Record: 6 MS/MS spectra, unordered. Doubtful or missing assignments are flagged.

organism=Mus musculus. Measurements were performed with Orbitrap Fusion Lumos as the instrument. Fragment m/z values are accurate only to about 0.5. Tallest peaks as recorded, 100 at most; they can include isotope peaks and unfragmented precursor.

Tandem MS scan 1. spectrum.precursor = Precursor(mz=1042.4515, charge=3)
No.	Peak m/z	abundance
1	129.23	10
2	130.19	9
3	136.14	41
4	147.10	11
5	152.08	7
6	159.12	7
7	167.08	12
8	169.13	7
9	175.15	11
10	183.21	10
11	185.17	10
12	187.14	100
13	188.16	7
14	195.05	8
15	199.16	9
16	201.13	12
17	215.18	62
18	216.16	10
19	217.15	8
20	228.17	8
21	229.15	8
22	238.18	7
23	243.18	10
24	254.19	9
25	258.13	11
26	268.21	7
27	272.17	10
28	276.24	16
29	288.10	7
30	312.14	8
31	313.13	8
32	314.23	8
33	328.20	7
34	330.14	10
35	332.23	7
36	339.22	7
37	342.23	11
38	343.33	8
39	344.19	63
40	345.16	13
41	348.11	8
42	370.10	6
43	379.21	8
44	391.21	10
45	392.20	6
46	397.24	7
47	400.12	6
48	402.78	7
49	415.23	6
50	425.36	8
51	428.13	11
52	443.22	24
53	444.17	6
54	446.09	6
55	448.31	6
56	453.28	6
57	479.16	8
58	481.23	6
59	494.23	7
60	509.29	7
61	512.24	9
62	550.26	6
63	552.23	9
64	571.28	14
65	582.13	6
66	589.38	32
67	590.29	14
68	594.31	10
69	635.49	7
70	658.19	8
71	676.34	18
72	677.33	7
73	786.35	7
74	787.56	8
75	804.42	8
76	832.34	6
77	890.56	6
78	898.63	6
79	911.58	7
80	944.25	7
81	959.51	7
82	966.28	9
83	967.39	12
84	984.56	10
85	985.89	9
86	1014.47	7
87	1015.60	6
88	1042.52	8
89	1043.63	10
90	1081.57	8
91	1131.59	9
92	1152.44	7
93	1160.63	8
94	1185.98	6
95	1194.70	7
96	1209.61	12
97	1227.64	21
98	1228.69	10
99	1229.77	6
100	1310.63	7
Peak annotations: 136.14: Y immonium; 147.10: y1; 187.14: a2; 215.18: b2; 258.13: y2-H2O; 276.24: y2; 344.19: b3; 391.21: y3; 443.22: b4; 444.17: b4 M+1; 571.28: y5-H2O; 589.38: y5; 590.29: y5 M+1; 676.34: y6; 677.33: y6 M+1; 786.35: y7-H2O; 804.42: y7; 967.39: y8; 1227.64: y10; 1228.69: y10 M+1; 1310.63: y11-H3PO4
Suggested sequence: TLEVVS(+79.97)PSQSVTGSAGHT(+79.97)PYYQSPTDEK (50%) / TLEVVSPSQSVTGS(+79.97)AGHT(+79.97)PYYQSPTDEK (10%) / TLEVVSPS(+79.97)QSVTGSAGHT(+79.97)PYYQSPTDEK (5%) / TLEVVSPSQS(+79.97)VTGSAGHT(+79.97)PYYQSPTDEK (5%)

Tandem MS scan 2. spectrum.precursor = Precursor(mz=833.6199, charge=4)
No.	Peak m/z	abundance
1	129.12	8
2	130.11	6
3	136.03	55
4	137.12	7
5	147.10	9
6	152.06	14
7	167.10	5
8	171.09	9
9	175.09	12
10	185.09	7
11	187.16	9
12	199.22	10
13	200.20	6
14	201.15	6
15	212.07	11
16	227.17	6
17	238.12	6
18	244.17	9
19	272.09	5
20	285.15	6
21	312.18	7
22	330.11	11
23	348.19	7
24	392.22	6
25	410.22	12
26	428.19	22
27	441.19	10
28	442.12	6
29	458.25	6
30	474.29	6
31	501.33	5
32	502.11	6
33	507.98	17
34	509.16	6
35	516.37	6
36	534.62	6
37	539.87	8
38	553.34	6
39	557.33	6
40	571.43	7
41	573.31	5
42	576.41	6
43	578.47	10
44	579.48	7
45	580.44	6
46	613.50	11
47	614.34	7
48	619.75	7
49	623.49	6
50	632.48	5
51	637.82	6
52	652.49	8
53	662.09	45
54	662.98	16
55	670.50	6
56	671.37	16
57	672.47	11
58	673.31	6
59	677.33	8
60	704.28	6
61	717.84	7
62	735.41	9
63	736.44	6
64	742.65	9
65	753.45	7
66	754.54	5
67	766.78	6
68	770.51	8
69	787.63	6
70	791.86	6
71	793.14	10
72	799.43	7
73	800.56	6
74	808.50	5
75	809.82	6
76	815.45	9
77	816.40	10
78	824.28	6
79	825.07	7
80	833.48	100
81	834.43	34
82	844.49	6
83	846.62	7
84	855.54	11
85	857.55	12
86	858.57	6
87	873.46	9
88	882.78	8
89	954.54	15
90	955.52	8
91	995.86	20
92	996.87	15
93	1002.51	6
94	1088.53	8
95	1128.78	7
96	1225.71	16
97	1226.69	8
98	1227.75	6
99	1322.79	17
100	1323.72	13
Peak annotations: 175.09: y1; 238.12: b3-H3PO4; 458.25: y3; 474.29: b5-H3PO4; 557.33: y4; 613.50: y12 2+; 614.34: y5; 662.09: y13 2+; 671.37: y6; 753.45: y7-NH3; 770.51: y7; 857.55: y8; 858.57: y8 M+1; 954.54: y9; 955.52: y9 M+1; 1225.71: y12; 1226.69: y12 M+1; 1322.79: y13; 1323.72: y13 M+1
Suggested sequence: GT(+79.97)PVHTPKES(+79.97)PAGT(+79.97)PNPTPPSSPSVGGVPWR (25%) / GT(+79.97)PVHTPKESPAGT(+79.97)PNPT(+79.97)PPSSPSVGGVPWR (15%) / GTPVHTPKES(+79.97)PAGT(+79.97)PNPT(+79.97)PPSSPSVGGVPWR (15%) / GTPVHT(+79.97)PKES(+79.97)PAGT(+79.97)PNPTPPSSPSVGGVPWR (10%)

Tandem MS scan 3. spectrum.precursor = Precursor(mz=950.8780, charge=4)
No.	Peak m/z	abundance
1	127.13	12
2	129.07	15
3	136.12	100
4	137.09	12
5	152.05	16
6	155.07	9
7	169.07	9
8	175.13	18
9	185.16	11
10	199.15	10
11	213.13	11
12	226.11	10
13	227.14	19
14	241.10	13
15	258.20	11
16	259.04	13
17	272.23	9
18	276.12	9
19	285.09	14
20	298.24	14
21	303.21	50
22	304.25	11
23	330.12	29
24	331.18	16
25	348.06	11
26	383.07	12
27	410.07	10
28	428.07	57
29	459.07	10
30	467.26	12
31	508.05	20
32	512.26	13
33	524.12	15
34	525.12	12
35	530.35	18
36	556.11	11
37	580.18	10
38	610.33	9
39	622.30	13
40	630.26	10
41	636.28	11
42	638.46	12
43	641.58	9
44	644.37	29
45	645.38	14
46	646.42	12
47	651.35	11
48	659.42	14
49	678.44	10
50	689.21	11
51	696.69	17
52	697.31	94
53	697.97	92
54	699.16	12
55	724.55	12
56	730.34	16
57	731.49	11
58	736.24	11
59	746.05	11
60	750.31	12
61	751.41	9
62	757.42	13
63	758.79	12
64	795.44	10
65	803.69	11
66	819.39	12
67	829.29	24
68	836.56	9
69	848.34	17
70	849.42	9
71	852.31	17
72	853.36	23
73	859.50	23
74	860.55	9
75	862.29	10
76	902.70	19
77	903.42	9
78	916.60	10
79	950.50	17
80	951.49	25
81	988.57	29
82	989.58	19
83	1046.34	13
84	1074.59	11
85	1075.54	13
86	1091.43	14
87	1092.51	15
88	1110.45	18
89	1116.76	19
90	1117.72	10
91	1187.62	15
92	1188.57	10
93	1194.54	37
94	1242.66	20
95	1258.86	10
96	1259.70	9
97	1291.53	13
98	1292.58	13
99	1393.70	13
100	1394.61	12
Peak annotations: 175.13: y1; 185.16: b2-NH3; 530.35: y5; 659.42: y6; 697.31: y19 3+; 730.34: y7; 859.50: y8; 860.55: y8 M+1; 916.60: y17 2+; 988.57: y9; 989.58: y9 M+1; 1116.76: y10; 1117.72: y10 M+1; 1187.62: y11; 1188.57: y11 M+1; 1242.66: y23 2+; 1258.86: y12 or b24-H3PO4 2+
Suggested sequence: NST(+79.97)PSEPDS(+79.97)GQGPPAEEEEGEEEAAKEEAEAQGVR (35%) / NST(+79.97)PS(+79.97)EPDSGQGPPAEEEEGEEEAAKEEAEAQGVR (30%) / NSTPS(+79.97)EPDS(+79.97)GQGPPAEEEEGEEEAAKEEAEAQGVR (20%) / NS(+79.97)TPSEPDS(+79.97)GQGPPAEEEEGEEEAAKEEAEAQGVR (5%)

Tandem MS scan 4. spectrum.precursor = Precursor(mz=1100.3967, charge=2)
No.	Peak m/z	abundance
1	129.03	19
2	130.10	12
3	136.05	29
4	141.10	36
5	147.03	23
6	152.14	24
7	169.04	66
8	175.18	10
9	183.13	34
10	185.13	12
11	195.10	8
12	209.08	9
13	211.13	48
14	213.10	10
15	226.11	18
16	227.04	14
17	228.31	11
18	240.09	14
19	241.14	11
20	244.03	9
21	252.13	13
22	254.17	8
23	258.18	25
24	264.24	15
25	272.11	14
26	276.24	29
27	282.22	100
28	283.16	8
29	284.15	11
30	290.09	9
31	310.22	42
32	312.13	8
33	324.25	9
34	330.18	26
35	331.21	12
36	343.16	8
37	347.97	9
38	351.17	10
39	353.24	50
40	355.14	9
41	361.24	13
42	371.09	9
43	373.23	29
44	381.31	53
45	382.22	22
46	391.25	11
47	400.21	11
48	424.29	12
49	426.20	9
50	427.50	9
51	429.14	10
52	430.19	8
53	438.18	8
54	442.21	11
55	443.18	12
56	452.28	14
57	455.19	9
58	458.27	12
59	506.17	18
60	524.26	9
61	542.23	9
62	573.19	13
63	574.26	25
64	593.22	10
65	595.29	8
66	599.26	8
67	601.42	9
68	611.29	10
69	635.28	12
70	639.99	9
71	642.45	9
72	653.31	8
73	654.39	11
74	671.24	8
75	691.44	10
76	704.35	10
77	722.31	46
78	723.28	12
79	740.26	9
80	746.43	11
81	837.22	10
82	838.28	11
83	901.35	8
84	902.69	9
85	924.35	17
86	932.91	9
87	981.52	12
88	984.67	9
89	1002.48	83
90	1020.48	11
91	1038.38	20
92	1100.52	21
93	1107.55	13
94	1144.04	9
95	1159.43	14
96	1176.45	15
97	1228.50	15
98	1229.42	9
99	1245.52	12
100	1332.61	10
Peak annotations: 141.10: a2; 147.03: y1; 169.04: b2; 254.17: a3; 258.18: y2-H2O; 264.24: b3-H2O; 276.24: y2; 282.22: b3; 353.24: a4; 373.23: y3-H2O; 381.31: b4; 391.25: y3; 424.29: a5; 452.28: b5; 506.17: y4; 635.28: y5; 654.39: b7; 722.31: y6; 837.22: y7; 924.35: y8; 981.52: y9; 1038.38: y10
Suggested sequence: APLVASDS(+79.97)SSS(+79.97)GGSDSEDDEK (20%) / APLVASDSSS(+79.97)S(+79.97)GGSDSEDDEK (20%) / APLVASDSS(+79.97)SS(+79.97)GGSDSEDDEK (20%) / APLVASDSS(+79.97)S(+79.97)SGGSDSEDDEK (10%)

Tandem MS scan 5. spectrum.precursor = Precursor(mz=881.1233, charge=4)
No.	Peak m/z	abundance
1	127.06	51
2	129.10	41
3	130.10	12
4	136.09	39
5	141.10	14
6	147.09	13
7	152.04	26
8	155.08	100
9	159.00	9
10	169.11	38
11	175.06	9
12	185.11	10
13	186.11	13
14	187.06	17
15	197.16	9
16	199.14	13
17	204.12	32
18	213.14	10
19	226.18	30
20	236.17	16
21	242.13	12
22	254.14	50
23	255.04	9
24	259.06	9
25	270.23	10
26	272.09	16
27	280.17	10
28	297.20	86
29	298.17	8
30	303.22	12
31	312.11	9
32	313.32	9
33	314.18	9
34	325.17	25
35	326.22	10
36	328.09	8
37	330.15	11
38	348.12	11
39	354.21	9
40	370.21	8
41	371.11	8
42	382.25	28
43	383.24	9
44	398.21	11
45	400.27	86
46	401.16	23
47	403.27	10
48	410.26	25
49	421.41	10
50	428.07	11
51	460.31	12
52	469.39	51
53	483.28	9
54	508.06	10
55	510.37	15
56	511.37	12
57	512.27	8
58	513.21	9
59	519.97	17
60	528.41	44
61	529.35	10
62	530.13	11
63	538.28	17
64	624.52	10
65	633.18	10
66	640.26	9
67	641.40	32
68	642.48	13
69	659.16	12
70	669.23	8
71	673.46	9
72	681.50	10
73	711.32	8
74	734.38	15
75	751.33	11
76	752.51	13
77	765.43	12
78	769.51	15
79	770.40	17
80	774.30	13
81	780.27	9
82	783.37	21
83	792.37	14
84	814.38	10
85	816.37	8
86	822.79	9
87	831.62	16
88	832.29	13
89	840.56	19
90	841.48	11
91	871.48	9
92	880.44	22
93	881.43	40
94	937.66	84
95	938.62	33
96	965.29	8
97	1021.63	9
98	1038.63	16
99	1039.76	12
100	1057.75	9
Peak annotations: 127.06: a2; 129.10: y1-H2O; 147.09: y1; 155.08: b2; 186.11: y2-H2O; 204.12: y2; 226.18: a3; 236.17: b3-H2O; 254.14: b3; 297.20: a4; 303.22: y3; 325.17: b4; 382.25: b5; 400.27: y4; 401.16: y4 M+1; 469.39: y9 2+; 483.28: b6; 510.37: y5-H2O; 528.41: y5; 529.35: y5 M+1; 641.40: y6; 642.48: y6 M+1; 669.23: b8; 752.51: y7-NH3; 769.51: y7; 840.56: y8; 841.48: y8 M+1; 871.48: b10; 937.66: y9; 938.62: y9 M+1; 1021.63: y10-NH3; 1038.63: y10; 1039.76: y10 M+1
Suggested sequence: GPVAGTGEDSES(+79.97)SSKEES(+79.97)DSEEETPAQIKPVGK (10%) / GPVAGTGEDSESSS(+79.97)KEES(+79.97)DSEEETPAQIKPVGK (10%) / GPVAGTGEDSESS(+79.97)SKEES(+79.97)DSEEETPAQIKPVGK (10%) / GPVAGTGEDSES(+79.97)SS(+79.97)KEESDSEEETPAQIKPVGK (5%)

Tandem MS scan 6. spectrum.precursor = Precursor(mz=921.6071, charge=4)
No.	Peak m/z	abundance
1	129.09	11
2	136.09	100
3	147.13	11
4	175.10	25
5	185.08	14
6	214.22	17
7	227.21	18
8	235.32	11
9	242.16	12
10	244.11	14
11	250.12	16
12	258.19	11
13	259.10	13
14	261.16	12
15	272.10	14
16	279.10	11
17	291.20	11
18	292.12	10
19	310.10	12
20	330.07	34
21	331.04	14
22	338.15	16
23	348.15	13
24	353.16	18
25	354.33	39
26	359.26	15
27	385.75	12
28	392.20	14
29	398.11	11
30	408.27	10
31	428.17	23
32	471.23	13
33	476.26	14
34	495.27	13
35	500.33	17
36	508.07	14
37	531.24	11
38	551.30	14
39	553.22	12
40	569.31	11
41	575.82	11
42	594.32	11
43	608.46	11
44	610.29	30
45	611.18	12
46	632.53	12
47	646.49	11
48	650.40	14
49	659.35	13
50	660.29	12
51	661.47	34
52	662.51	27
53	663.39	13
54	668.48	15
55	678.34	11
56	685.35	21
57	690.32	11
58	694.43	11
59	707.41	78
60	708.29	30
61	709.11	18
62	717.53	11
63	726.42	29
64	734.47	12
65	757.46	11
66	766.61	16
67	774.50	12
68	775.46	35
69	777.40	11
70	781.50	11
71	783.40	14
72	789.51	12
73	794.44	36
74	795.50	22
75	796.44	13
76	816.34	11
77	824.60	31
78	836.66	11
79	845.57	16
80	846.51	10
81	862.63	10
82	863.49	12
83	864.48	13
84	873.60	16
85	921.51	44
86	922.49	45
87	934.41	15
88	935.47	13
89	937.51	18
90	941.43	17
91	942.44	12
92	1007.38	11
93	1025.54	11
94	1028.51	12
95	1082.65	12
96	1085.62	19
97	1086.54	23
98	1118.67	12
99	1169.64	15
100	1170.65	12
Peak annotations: 136.09: Y immonium; 175.10: y1; 244.11: b2; 330.07: b5 2+; 354.33: y6 2+; 359.26: b3; 553.22: y4; 610.29: y5; 611.18: y5 M+1; 659.35: b5; 707.41: y6; 708.29: y6 M+1; 794.44: y7; 795.50: y7 M+1; 937.51: b7; 941.43: y8; 942.44: y8 M+1; 1007.38: b8-NH3; 1028.51: y9; 1085.62: y10
Suggested sequence: NEDYHDYSSTDVS(+79.97)PEES(+79.97)PSEGLGSFSPGSYQR (20%) / NEDYHDYSS(+79.97)TDVS(+79.97)PEESPSEGLGSFSPGSYQR (10%) / NEDYHDYSST(+79.97)DVS(+79.97)PEESPSEGLGSFSPGSYQR (5%) / NEDYHDYSSTDVS(+79.97)PEESPS(+79.97)EGLGSFSPGSYQR (5%)